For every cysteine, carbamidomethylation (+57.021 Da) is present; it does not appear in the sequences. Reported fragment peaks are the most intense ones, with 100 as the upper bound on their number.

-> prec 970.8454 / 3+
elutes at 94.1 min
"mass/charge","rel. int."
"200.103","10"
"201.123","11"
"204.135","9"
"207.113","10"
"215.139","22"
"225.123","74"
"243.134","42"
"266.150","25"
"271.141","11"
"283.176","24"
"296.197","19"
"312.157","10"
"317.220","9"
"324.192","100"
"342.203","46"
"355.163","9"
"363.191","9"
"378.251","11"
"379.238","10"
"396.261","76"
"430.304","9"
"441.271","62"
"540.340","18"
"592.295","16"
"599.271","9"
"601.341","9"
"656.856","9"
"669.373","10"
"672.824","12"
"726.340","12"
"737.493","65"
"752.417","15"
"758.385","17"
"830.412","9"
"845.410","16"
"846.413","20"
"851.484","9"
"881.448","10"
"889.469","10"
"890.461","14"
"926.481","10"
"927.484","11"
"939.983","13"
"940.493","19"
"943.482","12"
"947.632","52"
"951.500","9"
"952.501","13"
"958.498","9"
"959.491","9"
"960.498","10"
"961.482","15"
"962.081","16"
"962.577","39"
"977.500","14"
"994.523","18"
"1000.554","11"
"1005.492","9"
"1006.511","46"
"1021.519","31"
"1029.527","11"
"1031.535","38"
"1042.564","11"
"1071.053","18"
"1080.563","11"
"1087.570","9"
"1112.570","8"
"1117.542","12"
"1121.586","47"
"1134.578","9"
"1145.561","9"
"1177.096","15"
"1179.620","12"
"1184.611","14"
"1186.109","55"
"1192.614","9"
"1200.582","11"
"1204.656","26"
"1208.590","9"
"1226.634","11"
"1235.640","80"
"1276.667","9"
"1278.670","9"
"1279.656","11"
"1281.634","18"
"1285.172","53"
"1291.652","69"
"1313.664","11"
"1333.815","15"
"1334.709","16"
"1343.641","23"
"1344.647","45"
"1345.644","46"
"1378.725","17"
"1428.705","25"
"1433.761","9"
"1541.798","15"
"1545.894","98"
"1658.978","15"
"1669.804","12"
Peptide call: (+42.01)-ISVVVETVYTHVLHPYPTQITQSEK
How sure: leaning
Observed mass: 2909.514 Da
What each peak is: 201.123 int(TV) | 215.139 a(2) | 225.123 b(2)-H2O | 243.134 b(2) | 324.192 b(3)-H2O | 342.203 b(3) | 363.191 y(3) | 441.271 b(4) | 540.340 b(5) | 592.295 y(5) | 669.373 b(6) | 752.417 b(7)-H2O | 851.484 b(8)-H2O | 889.469 y(15)++ | 939.983 y(16)++ | 940.493 b(16)++ | 1021.519 y(17)++ | 1031.535 y(9) | 1071.053 y(18)++ | 1112.570 y(19)-H2O++ | 1121.586 y(19)++ | 1177.096 y(20)-H2O++ | 1186.109 y(20)++ | 1226.634 y(21)-H2O++ | 1235.640 y(21)++ | 1276.667 y(22)-NH3++ | 1285.172 y(22)++ | 1291.652 y(11) | 1334.709 y(23)++ | 1428.705 y(12) | 1541.798 y(13)

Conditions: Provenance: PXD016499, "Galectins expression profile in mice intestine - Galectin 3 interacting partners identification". Sample source (organism): Mus musculus. Experimental condition: strain: C57BL/6; material: jejunum enterocytes. Cleavage enzyme: trypsin. The fragments were produced by HCD.